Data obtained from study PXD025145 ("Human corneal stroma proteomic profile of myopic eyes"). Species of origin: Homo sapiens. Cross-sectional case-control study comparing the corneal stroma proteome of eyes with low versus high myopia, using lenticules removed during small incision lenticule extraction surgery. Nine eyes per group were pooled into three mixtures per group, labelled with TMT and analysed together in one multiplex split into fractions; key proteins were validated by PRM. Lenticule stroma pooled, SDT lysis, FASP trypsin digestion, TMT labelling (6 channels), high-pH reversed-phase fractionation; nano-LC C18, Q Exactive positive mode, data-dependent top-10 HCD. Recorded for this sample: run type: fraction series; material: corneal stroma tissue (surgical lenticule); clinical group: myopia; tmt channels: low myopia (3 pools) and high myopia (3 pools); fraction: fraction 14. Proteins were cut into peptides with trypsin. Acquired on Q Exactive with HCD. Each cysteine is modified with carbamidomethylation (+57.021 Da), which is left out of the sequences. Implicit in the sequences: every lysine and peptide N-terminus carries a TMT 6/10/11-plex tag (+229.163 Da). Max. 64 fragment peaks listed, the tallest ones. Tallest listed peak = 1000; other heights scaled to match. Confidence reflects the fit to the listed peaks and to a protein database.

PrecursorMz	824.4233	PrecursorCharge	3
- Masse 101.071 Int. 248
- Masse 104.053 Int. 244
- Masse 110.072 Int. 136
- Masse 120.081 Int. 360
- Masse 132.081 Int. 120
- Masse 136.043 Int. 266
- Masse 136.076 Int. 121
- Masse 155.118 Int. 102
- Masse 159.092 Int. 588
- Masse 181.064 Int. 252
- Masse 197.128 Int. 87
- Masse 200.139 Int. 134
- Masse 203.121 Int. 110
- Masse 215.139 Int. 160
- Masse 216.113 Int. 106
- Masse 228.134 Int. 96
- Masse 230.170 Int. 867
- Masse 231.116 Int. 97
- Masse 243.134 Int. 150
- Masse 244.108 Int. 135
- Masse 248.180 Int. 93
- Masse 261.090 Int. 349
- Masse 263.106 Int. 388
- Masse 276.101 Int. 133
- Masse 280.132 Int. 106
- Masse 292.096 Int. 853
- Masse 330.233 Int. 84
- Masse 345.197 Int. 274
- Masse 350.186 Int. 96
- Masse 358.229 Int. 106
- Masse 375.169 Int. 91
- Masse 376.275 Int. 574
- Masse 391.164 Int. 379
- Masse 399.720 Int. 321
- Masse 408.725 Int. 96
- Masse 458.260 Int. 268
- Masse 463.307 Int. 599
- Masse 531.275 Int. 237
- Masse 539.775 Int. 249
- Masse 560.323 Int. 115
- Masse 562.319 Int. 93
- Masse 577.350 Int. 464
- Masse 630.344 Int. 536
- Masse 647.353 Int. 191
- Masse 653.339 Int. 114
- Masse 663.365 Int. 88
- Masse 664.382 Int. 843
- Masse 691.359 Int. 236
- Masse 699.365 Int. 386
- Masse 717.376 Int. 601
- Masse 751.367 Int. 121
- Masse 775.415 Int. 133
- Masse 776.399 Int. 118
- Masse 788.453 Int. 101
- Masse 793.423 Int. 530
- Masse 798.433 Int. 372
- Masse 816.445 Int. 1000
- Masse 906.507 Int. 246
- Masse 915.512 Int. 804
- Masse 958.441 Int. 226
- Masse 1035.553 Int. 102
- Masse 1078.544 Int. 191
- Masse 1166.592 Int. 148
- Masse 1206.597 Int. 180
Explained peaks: immonium Q 101.071 | immonium M 104.053 | immonium W 159.092 | internal QV-CO 200.139 | internal EL-CO 215.139 | internal QV 228.134 | intact tag 230.170 | internal EL 243.134 | internal M[Oxidation]Q 276.101 | b1 345.197 | internal VM[Oxidation]Q 375.169 | y1 376.275 | y2 463.307 | b2 531.275 | y3-NH3 560.323 | y3 577.350 | b3 630.344 | y4-NH3 647.353 | y4 664.382 | b4-H2O 699.365 | b4 717.376 | y5-H2O 775.415 | y5-NH3 776.399 | a5 788.453 | y5 793.423 | b5-H2O 798.433 | b5 816.445 | y6 906.507 | b6 915.512 | y7 1035.553
Candidates:
1) DWVSVVM[Oxidation]QVM[Oxidation]ELESNSK (0.99)
Modified residues: oxidation on M7 and oxidation on M10 | Monoisotopic mass: 2470.2489 Da | Intensity explained: 62% | Backbone bonds with an ion: 13 of 16 | Measured neutral mass: 2470.248 Da